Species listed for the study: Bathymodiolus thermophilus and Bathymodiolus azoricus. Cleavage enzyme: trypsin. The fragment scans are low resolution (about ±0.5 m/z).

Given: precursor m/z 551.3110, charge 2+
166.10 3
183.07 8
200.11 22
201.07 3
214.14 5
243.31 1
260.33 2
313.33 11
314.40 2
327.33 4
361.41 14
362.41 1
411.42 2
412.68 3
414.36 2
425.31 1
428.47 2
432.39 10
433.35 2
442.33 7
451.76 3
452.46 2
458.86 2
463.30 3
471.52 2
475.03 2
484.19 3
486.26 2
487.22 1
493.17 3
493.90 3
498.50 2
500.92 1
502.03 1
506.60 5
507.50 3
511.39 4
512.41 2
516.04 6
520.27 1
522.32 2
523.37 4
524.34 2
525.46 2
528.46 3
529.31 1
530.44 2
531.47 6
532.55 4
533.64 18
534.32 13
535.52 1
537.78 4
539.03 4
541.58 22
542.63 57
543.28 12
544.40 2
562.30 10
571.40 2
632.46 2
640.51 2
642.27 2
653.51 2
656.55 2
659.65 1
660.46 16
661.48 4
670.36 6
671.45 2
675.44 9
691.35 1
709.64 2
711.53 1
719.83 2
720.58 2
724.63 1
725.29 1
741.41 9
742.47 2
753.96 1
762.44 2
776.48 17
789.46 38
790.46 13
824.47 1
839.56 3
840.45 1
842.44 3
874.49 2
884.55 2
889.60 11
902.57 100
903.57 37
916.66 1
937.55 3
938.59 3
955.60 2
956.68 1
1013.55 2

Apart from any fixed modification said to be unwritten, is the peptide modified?
Negative.

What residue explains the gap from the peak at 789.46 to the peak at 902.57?
Taking the difference yields 113.11, in agreement with leucine or isoleucine (L/I), residue mass 113.08.

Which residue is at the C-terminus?
Lysine [K].

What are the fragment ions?
361.41 y3 +TIK, 432.39 y4 +A, 531.47 y5 +V, 660.46 y6 +E, 789.46 y7 +E, 902.57 y8 +L, 516.04 y9(2+) +Q, 200.11 b2 +AQ, 313.33 b3 +L, 442.33 b4 +E, 571.40 b5 +E, 670.36 b6 +V, 741.41 b7 +A, 842.44 b8 +T, 955.60 b9 +I, 183.07 b2-NH3, 937.55 b9-H2O, 542.63 prec-H2O(2+), 362.41 y3 M+1, 433.35 y4 M+1, 661.48 y6 M+1, 671.45 b6 M+1, 742.47 b7 M+1, 790.46 y7 M+1, 903.57 y8 M+1, 956.68 b9 M+1

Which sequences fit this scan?
AQLEEVATIK (firm, 99%)

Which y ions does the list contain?
y3, y4, y5, y6, y7, y8 and y9.